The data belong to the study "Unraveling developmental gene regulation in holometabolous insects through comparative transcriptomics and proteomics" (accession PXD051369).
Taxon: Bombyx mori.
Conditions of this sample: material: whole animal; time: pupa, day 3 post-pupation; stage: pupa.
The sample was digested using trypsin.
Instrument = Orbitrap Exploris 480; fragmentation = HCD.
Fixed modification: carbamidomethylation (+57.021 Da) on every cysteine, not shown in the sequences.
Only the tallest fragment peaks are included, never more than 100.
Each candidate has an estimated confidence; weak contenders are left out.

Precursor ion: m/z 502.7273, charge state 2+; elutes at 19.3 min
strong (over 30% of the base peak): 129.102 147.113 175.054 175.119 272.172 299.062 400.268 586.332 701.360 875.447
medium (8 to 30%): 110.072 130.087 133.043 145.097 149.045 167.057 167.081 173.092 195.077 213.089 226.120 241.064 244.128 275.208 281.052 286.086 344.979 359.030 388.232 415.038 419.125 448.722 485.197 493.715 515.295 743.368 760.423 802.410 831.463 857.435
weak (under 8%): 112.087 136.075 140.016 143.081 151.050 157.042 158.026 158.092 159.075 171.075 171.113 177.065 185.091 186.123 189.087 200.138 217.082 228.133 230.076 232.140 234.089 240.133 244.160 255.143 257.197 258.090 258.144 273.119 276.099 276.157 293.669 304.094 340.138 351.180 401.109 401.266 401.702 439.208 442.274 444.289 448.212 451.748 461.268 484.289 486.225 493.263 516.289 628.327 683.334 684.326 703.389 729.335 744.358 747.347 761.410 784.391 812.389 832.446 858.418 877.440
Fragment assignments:
175.119,y_1 +R
272.172,y_2 +P
400.268,y_3 +K
515.295,y_4 +D
586.332,y_5 +A
293.669,y_5(2+)
701.360,y_6 +D
351.180,y_6(2+)
802.410,y_7 +T
401.702,y_7(2+)
304.094,b_2 +[+42.0106]-CT
419.125,b_3 +D
158.092,y_1-NH3
255.143,y_2-NH3
684.326,y_6-NH3
784.391,y_7-H2O
286.086,b_2-H2O
401.109,b_3-H2O
175.054,a_1
276.099,a_2
112.087,immonium R-NH3
133.043,immonium C(cam)
Best candidate: [+42.0106]-CTDADKPR
Assignment confidence: 0.90
Elemental formula: C39H65N13O16S | Calculated monoisotopic mass: 1003.4393 Da | Precursor mass error: +0.7 ppm | Share of listed intensity explained: 33% | Order not shown by the fragments: none